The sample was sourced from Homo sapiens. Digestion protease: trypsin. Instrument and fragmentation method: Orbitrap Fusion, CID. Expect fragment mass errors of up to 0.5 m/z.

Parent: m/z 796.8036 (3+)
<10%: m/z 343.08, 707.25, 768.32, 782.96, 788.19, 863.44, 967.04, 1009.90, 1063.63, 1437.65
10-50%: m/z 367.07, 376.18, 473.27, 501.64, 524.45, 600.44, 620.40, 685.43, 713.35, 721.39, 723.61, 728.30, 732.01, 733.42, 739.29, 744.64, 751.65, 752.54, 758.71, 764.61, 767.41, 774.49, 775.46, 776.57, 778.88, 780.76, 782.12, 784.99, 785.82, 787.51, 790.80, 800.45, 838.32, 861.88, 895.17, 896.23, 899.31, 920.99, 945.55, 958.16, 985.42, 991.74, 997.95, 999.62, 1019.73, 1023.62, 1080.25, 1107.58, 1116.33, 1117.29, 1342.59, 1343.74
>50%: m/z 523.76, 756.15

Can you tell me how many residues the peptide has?
16 residues long.

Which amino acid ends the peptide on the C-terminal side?
Lysine, written K.

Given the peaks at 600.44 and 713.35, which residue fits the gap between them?
The spacing comes out at 112.91. That corresponds to leucine or isoleucine (L/I), residue mass 113.08.

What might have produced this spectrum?
1. [+229.1629]-LQEISVVSAADTPDK[+229.1629]K[+229.1629] | 0.99

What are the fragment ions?
- b1+, 343.08
- y2++, 367.07
- y1+, 376.18
- y4++, 473.27
- y5++, 523.76
- b3+, 600.44
- b4+, 713.35
- y2+, 733.42
- p-H2O+++, 790.80
- b5+, 800.45
- y12++, 838.32
- y13++, 895.17
- b6+, 899.31
- y4+, 945.55
- y15++, 1023.62
- b11+, 1342.59
- b11+ isotope, 1343.74

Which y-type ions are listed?
y1, y2, y4, y5, y12, y13 and y15.

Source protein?
Arf-GAP with Rho-GAP domain, ANK repeat and PH domain-containing protein 3 (ARAP3, Q8WWN8), residues 854 to 869.